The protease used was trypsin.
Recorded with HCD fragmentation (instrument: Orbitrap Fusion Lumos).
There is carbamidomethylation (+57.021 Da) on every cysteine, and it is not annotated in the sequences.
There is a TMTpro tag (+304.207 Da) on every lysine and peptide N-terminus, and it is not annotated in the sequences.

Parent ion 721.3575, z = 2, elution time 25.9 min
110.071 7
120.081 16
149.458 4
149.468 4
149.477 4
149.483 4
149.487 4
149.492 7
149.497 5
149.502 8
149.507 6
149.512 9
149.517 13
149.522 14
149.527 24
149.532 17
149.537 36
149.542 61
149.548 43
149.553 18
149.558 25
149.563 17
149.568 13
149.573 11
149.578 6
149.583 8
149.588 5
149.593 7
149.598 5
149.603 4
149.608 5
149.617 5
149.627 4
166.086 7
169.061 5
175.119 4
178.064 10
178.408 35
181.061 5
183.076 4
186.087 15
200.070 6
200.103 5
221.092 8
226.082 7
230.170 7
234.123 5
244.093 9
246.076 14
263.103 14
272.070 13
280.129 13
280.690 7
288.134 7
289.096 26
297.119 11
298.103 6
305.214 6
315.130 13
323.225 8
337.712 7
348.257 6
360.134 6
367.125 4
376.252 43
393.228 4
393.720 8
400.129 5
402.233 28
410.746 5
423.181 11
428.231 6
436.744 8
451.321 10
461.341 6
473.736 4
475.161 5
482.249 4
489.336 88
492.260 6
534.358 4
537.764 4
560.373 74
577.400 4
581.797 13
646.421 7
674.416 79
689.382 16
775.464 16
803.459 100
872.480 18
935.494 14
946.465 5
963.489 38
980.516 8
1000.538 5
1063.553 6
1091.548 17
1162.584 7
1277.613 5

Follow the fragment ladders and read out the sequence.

The neutral mass is 1440.700 Da for the 2+ precursor at m/z 721.3575.

With a proton (1.007) as the starting point, the b ladder from the N-terminus reads:
b1 376.252: +375.245 = A with the terminal +304.21
b2 489.336: +113.084 = L/I
b3 560.373: +71.037 = A
b4 674.416: +114.043 = N
b5 803.459: +129.043 = E
b6 963.489: +160.030 = C(+57.02)
b7 1091.548: +128.059 = Q
b8 1162.584: +71.036 = A
Final b -> MH+ less water: 261.11 = a gap consistent with F + N

These steps get as far as ALANECQA<261.11>, leaving the gaps open. L = Leu or Ile.

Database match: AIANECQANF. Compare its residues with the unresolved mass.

- NF: calculated 261.111, observed 261.11
Its calculated mass is 1440.699 Da, and the precursor gives 1440.700.

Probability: 0.99
Peak assignments: imm(F) (120.081) | y1+ (166.086) | y2-NH3+ (263.103) | y2+ (280.129) | ANE-H2O internal (297.119) | intact tag (305.214) | ANE internal (315.130) | a1+ (348.257) | CQA internal (360.134) | b1+ (376.252) | a2+ (461.341) | ANEC internal (475.161) | b2+ (489.336) | b3+ (560.373) | a4+ (646.421) | b4+ (674.416) | a5+ (775.464) | b5+ (803.459) | a6+ (935.494) | b6-NH3+ (946.465) | b6+ (963.489) | a7+ (1063.553) | b7+ (1091.548) | b8+ (1162.584)